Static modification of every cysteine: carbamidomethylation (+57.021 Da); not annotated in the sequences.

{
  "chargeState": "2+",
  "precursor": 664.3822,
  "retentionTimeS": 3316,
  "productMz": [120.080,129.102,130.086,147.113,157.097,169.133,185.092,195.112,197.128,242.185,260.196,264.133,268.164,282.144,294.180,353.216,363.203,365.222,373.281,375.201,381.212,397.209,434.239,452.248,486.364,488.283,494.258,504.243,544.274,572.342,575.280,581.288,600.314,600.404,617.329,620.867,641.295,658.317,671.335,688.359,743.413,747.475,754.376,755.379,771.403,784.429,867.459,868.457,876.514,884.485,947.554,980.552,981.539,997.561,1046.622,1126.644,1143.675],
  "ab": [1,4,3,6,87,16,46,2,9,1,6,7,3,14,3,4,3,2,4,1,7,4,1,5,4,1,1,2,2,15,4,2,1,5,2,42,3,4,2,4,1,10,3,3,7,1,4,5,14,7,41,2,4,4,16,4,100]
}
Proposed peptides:
1. SPPVAEFNLLLK (firm, 99%)
Chemical formula: C63H102N14O17; Cleavages seen: 11 of 11; Protein match: FERM domain-containing protein 3 (FRMD3, A2A2Y4); Protein positions: 202-213; Organism: Homo sapiens
Peak annotations:
- y1, 147.113
- y2, 260.196
- y3, 373.281
- y4, 486.364
- y5, 600.404
- y6, 747.475
- y7, 876.514
- y8, 947.554
- y9, 1046.622
- y10, 1143.675
- y10++, 572.342
- y11++, 620.867
- b2, 185.092
- b3, 282.144
- b4, 381.212
- b5, 452.248
- b6, 581.288
- y1-H2O, 129.102
- y1-NH3, 130.086
- y2-H2O, 242.185
- y10-NH3, 1126.644
- b3-H2O, 264.133
- b4-H2O, 363.203
- b5-H2O, 434.239
- a2, 157.097
- a4, 353.216
- internal PV-CO, 169.133
- internal PP, 195.112
- internal PV, 197.128
- internal PVA, 268.164
- internal PPV, 294.180
- internal FNL, 375.201
- internal PVAE, 397.209
- internal FNLL, 488.283
- internal PPVAE, 494.258
- internal EFNL, 504.243
- internal PVAEF, 544.274
- internal PVAEFN, 658.317
- F immonium, 120.080

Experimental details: Organism: Homo sapiens. The data were collected using HCD fragmentation.